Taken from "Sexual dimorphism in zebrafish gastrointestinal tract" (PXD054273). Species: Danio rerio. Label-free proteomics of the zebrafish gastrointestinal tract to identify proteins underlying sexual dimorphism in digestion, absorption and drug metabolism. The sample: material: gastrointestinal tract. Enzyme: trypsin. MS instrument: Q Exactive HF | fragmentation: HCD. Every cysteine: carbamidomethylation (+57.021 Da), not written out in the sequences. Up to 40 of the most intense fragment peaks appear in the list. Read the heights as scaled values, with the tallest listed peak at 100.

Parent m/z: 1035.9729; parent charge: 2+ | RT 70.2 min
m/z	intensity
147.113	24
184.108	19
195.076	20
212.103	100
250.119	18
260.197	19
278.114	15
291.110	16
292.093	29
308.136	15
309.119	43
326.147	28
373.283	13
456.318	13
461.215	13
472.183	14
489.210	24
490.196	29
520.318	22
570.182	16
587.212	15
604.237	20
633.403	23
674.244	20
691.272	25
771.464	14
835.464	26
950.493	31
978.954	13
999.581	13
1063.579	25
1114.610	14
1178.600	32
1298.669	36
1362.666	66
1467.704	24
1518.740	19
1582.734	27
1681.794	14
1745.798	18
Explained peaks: 147.11 (y1) | 260.20 (y2) | 373.28 (y3) | 520.32 (y4) | 633.40 (y5) | 835.46 (y7) | 950.49 (y8) | 1063.58 (y9) | 1178.60 (y10) | 1467.70 (y12) | 1582.73 (y13) | 1745.80 (y14) | 978.95 (y16^2+) | 212.10 (b2) | 326.15 (b3) | 489.21 (b4) | 604.24 (b5) | 691.27 (b6) | 456.32 (y4-CH4SO) | 771.46 (y7-CH4SO) | 999.58 (y9-CH4SO) | 1362.67 (y11-H2O) | 1518.74 (y13-CH4SO) | 1681.79 (y14-CH4SO) | 195.08 (b2-NH3) | 308.14 (b3-H2O) | 309.12 (b3-NH3) | 472.18 (b4-NH3) | 587.21 (b5-NH3) | 674.24 (b6-NH3) | 184.11 (a2) | 461.22 (a4) | 250.12 (int NY-CO) | 278.11 (int NY) | 490.20 (int PNYD)
Proposed sequence: NPNYDSW[+15.9949]DLDSDIM[+15.9949]LIK
Estimated confidence: 0.90
Modified residues: oxidation on W7 and oxidation on M14; Formula: C90H135N21O33S; Calculated mass: 2069.9252 Da; Mass error: +2.9 ppm; Bond coverage: 15 of 16; Protein: trypsin (prss59.1, F1R894); Location: 93-109